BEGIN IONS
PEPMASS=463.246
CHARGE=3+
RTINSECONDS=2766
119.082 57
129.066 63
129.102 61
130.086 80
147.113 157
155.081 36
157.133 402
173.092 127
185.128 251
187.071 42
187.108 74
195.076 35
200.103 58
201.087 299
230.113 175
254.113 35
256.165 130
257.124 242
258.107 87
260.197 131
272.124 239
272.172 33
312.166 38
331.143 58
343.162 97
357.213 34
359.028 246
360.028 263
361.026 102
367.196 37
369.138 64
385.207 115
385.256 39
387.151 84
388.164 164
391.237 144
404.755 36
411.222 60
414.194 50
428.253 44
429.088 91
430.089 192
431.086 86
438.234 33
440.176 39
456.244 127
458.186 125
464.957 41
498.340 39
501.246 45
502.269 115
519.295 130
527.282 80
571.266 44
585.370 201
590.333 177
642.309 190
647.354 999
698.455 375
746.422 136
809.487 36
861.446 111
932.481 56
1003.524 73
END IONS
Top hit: ALAEAADVGAQMIK, probability 0.99
Modifications: none
Chemical formula: C59H102N16O20S
Calculated mass: 1386.7177 Da
Intensity explained: 67%
Fragment ions:
129.066  int GA
129.102  y1-H2O
130.086  y1-NH3
147.113  y1
157.133  a2
173.092  int AE-CO
185.128  b2
187.071  int AD
200.103  int AQ
201.087  int AE
254.113  int AEA-H2O
256.165  b3
257.124  int GAQ
258.107  int AAD
260.197  y2
272.124  int AEA
331.143  int AQM
343.162  int AEAA
357.213  a4
367.196  b4-H2O
385.207  b4
387.151  int EAAD
388.164  int GAQM
391.237  y3
428.253  a5
438.234  b5-H2O
456.244  b5
502.269  y10^2
519.295  y4
527.282  b6
590.333  y5
642.309  b7
647.354  y6
746.422  y7
861.446  y8
932.481  y9
1003.524  y10

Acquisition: Taxon: Homo sapiens. The peptides result from digestion with trypsin. Which fragmentation method? HCD.